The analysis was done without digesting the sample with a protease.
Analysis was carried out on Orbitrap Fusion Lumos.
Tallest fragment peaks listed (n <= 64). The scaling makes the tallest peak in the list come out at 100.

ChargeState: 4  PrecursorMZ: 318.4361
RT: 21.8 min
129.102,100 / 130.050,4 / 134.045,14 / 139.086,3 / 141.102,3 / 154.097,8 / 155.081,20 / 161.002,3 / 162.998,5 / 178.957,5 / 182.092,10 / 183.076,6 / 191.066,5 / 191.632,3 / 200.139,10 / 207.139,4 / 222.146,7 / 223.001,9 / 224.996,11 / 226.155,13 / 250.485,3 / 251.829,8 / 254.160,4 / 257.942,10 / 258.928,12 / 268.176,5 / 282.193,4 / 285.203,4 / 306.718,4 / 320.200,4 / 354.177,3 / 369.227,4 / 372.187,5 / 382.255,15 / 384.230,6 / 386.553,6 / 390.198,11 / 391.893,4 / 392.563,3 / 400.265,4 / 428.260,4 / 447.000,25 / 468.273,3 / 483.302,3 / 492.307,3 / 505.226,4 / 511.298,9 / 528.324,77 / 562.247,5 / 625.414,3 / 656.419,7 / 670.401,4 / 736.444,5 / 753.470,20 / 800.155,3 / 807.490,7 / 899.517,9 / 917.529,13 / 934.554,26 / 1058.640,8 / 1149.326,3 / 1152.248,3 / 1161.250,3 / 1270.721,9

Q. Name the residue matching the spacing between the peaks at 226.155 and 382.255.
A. gap=156.100; residue=arginine (R); residue mass=156.101

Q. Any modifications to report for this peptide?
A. None to report.

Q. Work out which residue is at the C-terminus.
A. D, aspartate.

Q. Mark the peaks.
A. {"134.045": "y(1)+", "191.066": "y(2)+", "191.632": "b(3)++", "226.155": "b(2)+", "282.193": "b(5)-H2O++", "372.187": "y(4)-H2O+", "382.255": "b(3)+", "390.198": "y(4)+", "391.893": "y(11)+++", "468.273": "b(9)-NH3++", "505.226": "y(5)+", "562.247": "y(6)+", "934.554": "b(9)-H2O+", "1270.721": "parent+"}

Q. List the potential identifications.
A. PKRKAKGDAKGD
Match probability: 0.99
Other contenders: none found

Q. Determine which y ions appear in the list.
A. y1, y2, y4, y5, y6 and y11.

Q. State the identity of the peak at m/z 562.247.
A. The ion at m/z 562.247 is y(6)+, corresponding to the last 6 residues (GDAKGD), charge 1+.

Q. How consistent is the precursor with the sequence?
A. We calculate m/z 318.4361, so the error is 0.0 ppm.

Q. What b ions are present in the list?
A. b2 and b3.